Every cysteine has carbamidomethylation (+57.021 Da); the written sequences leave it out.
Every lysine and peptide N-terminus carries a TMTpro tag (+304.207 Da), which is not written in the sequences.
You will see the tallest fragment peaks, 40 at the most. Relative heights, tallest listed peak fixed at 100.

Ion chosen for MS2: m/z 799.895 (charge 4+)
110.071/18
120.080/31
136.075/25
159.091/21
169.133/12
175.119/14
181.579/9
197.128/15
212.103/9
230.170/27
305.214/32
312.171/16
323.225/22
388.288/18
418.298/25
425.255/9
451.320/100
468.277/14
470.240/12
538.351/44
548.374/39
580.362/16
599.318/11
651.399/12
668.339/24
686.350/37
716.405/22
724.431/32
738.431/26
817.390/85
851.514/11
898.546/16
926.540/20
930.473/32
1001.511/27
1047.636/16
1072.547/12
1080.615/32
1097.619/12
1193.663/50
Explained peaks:
y1 +K: 451.320
y2 +S: 538.351
y3 +W: 724.431
y7: 1193.663
b1 +Y: 468.277
b2 +M: 599.318
b3 +S: 686.350
b4 +M: 817.390
b5 +L: 930.473
b6 +A: 1001.511
b7 +A: 1072.547
b3-H2O: 668.339
int PPFQ: 470.240
imm F: 120.080
imm Y: 136.075
imm W: 159.091
intact tag: 305.214
Call: YMSMLAASGPTWDQCPPFQWSK, probability 99%
Modified residues: only the fixed ones
Bond coverage: 11 of 21
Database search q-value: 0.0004
Source protein: Putative phospholipase B-like 2 (Plbd2, Q3TCN2)
Location: 548-569
Order not fixed by the main ion series: S8-C15, P16-Q19

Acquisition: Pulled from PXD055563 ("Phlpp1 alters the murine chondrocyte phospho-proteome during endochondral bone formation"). Species of origin: Mus musculus. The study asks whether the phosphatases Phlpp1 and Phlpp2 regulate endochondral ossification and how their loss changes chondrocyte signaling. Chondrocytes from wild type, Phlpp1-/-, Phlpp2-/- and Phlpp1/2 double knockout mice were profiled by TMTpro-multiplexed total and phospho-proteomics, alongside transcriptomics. The digest was prepared with trypsin. The mass spectrometer used for acquisition was Orbitrap Fusion Lumos.